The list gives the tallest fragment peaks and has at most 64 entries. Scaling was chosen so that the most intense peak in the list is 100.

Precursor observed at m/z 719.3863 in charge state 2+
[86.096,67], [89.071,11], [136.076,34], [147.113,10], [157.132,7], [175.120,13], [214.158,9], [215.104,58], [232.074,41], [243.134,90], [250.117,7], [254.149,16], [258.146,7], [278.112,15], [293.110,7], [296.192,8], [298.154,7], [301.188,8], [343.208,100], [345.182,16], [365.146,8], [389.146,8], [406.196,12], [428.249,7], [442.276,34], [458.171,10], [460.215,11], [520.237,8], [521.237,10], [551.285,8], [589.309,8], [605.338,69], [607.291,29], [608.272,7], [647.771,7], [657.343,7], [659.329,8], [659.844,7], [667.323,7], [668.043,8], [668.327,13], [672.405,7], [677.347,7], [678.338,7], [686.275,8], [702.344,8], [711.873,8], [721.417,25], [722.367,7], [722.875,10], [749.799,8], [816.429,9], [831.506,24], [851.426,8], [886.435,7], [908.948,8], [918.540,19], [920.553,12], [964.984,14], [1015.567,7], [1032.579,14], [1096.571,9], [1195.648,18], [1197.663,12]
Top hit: LEYNSLLYVPAR
Posterior probability: 99%
Modifications: none; Monoisotopic mass: 1436.7664 Da; Explained intensity: 52%; Backbone bonds with an ion: 8 of 11; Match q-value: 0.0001; Species: Pseudomonas taiwanensis; Order taken from the database: L1-E2, P10-A11
Explained peaks:
[86.096,67] Imm-L/I, [89.071,11] ?, [136.076,34] Imm-Y, [147.113,10] ?, [157.132,7] ?, [175.120,13] y1, [214.158,9] ?, [215.104,58] ?, [232.074,41] ?, [243.134,90] b2, [250.117,7] internal YN-CO, [254.149,16] ?, [258.146,7] ?, [278.112,15] internal YN, [293.110,7] internal EY, [296.192,8] ?, [298.154,7] ?, [301.188,8] ?, [343.208,100] y3, [345.182,16] ?, [365.146,8] internal YNS, [389.146,8] ?, [406.196,12] b3, [428.249,7] internal NSLL, [442.276,34] y4, [458.171,10] ?, [460.215,11] ?, [520.237,8] b4, [521.237,10] ?, [551.285,8] ?, [589.309,8] ?, [605.338,69] y5, [607.291,29] ?, [608.272,7] ?, [647.771,7] ?, [657.343,7] ?, [659.329,8] ?, [659.844,7] ?, [667.323,7] ?, [668.043,8] ?, [668.327,13] ?, [672.405,7] ?, [677.347,7] ?, [678.338,7] ?, [686.275,8] ?, [702.344,8] b6-H2O, [711.873,8] ?, [721.417,25] ?, [722.367,7] ?, [722.875,10] ?, [749.799,8] ?, [816.429,9] ?, [831.506,24] y7, [851.426,8] ?, [886.435,7] ?, [908.948,8] ?, [918.540,19] y8, [920.553,12] ?, [964.984,14] ?, [1015.567,7] ?, [1032.579,14] y9, [1096.571,9] ?, [1195.648,18] y10, [1197.663,12] ?

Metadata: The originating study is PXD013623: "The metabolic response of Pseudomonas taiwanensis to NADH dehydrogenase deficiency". Sample organism: Pseudomonas taiwanensis. Sample conditions: strain: VLB120; material: cells. Protease used: trypsin. Which instrument? 6550 iFunnel Q-TOF LC/MS.